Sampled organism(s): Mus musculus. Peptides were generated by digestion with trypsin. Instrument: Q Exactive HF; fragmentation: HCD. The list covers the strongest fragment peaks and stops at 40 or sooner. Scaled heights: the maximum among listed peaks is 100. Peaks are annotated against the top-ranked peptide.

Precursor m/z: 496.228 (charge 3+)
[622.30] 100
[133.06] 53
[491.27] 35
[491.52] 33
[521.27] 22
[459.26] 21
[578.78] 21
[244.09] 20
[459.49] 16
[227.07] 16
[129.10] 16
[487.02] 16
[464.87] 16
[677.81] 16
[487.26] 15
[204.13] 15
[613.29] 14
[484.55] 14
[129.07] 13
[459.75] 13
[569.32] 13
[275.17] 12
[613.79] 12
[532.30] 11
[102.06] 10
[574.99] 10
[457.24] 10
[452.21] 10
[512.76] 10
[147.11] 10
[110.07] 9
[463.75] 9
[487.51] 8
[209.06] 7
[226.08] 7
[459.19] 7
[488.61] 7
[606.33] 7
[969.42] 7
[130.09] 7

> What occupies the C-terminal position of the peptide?
It is lysine (K).

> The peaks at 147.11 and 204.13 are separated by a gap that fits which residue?
A difference of 57.02 is observed; it matches glycine (G), residue mass 57.02.

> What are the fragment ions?
147.11 (y1), 204.13 (y2), 275.17 (y3), 457.24 (y8^2), 521.27 (y9^2), 578.78 (y10^2), 622.30 (y11^2), 244.09 (b2), 129.10 (y1-H2O), 130.09 (y1-NH3), 512.76 (y9-NH3^2), 613.29 (y11-H2O^2), 613.79 (y11-NH3^2), 677.81 (y12-NH3^2), 226.08 (b2-H2O), 227.07 (b2-NH3), 129.07 (internal AG), 102.06 (E immonium), 110.07 (H immonium)

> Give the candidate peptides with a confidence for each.
* DQSDQCLREHAGK (99%)

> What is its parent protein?
Methylcrotonoyl-CoA carboxylase subunit alpha, mitochondrial (Mccc1, Q99MR8), residues 181 to 193.